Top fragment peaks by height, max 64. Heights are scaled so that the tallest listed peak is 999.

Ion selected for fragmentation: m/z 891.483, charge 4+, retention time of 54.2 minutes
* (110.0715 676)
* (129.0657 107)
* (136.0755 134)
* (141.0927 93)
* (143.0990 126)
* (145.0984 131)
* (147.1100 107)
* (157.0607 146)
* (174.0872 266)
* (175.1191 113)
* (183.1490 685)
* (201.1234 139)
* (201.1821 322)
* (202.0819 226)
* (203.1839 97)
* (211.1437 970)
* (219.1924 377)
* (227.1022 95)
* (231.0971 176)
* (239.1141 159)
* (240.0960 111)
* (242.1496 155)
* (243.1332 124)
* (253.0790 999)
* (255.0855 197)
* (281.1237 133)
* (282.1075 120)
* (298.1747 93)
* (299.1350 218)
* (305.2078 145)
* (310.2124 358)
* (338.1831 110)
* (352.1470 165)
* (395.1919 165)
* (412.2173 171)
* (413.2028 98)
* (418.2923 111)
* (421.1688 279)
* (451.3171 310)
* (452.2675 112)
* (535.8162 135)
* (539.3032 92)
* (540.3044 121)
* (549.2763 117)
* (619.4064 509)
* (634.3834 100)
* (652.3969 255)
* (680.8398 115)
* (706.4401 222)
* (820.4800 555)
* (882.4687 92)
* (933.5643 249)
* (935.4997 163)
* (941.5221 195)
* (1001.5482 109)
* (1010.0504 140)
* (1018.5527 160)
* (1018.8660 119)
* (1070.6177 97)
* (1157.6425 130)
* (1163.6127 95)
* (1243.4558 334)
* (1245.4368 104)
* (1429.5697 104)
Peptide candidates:
#1 NSPLVTELSLYDIVHTPGVAADLSHINSPAK[iTRAQ8plex]: 0.90
Modifications: an iTRAQ 8-plex tag on K31
Formula: C152[13C]7H256N41[15N]O50
Explained intensity: 41%
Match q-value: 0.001
Protein match: Malate dehydrogenase (C7M84_009706, A0A423T5Y1)
Residues: 50-80
Species: Penaeus vannamei
Neutral mass: 3561.903 Da
Order taken from the database: N1-S2, V5-V14, T16-L23, P29-A30
Matched peaks: y1 at 451.32 | y3 at 619.41 | y4 at 706.44 | y5 at 820.48 | y6 at 933.56 | y7 at 1070.62 | y7(2+) at 535.82 | y8 at 1157.64 | y16(2+) at 941.52 | y17(2+) at 1010.05 | b2 at 202.08 | b3 at 299.14 | b4 at 412.22 | y17-NH3(2+) at 1001.55 | b3-H2O at 281.12 | b3-NH3 at 282.11 | b4-NH3 at 395.19 | a2 at 174.09 | int(VAA) at 242.15 | int(SPL) at 298.17 | int(PLV) at 310.21 | int(VHT) at 338.18 | int(PLVTE) at 540.30 | immonium H at 110.07 | immonium Y at 136.08

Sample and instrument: Species: Penaeus vannamei. Sample details: material: hepatopancreas; treatment: white spot syndrome virus infection; time: 12 h post infection. Proteolysis was carried out with trypsin. Instrument used: Q Exactive HF.